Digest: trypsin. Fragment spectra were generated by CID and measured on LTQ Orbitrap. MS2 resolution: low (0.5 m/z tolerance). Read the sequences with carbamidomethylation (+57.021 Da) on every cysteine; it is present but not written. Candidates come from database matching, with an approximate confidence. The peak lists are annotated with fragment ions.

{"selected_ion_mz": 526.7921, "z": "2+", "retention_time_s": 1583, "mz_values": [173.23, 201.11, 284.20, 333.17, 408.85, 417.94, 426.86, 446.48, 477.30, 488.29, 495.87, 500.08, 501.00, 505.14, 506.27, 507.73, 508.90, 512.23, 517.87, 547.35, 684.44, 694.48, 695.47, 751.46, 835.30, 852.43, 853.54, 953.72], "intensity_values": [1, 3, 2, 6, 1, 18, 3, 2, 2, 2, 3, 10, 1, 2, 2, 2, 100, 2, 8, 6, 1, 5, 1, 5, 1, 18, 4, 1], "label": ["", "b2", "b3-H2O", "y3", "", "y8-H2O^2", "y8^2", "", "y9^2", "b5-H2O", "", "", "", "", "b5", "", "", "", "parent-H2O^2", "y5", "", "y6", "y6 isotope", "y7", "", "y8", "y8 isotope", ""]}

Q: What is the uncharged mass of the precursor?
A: It is 1051.570 Da, since (m/z − 1.00728) × 2 gives that value.

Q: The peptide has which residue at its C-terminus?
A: Arginine, i.e. R.

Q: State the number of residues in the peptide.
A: Its length is 10 residues.

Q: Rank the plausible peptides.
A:
1. VTTGFTLGTR [0.99]